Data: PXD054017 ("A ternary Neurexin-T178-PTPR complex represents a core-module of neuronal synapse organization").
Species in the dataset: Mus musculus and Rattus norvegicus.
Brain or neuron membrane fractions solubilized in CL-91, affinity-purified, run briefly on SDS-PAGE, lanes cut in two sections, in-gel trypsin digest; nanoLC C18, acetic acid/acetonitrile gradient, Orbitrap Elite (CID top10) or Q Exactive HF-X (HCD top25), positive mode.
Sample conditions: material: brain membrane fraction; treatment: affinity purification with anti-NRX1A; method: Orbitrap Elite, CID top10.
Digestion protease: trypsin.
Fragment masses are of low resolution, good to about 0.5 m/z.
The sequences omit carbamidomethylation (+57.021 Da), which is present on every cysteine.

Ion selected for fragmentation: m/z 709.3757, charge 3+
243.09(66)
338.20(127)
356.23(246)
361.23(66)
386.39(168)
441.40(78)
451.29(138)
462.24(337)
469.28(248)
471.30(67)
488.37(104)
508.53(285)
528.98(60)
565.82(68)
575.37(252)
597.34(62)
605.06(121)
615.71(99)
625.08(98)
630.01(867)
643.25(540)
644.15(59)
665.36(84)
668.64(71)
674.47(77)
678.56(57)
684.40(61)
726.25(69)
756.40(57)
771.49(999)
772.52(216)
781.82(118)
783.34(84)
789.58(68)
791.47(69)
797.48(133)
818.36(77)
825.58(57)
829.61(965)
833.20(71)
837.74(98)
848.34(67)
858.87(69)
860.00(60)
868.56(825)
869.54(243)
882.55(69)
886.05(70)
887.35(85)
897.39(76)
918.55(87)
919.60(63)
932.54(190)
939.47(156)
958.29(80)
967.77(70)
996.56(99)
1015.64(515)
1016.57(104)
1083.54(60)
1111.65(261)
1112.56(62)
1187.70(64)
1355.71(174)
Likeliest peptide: ELLIPCAAAGDPFPVITWR (confident)
Modified residues: only the fixed ones | Formula: C99H152N24O26S | Calculated mass: 2125.1030 Da | Error: +1.1 ppm | Explained intensity: 75% | Cleavages seen: 14 of 18 | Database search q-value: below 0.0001
Peak assignments: b2 = 243.09; b3-H2O = 338.20; b3 = 356.23; y2 = 361.23; y6 2+ = 386.39; a4 = 441.40; b4-H2O = 451.29; y3 = 462.24; b4 = 469.28; y8 2+ = 508.53; y9 2+ = 565.82; y4 = 575.37; b12 2+ = 605.06; y11 2+ = 630.01; y12 2+ = 665.36; y5 = 674.47; b13 2+ = 678.56; y6 = 771.49; y6 isotope = 772.52; b7 = 797.48; y15 2+ = 829.61; b16 2+ = 833.20; b8 = 868.56; b8 isotope = 869.54; y16 2+ = 886.05; y7 = 918.55; y7 isotope = 919.60; b9 = 939.47; b10 = 996.56; y8 = 1015.64; y8 isotope = 1016.57; b11 = 1111.65; b11 isotope = 1112.56; y10 = 1187.70; b13 = 1355.71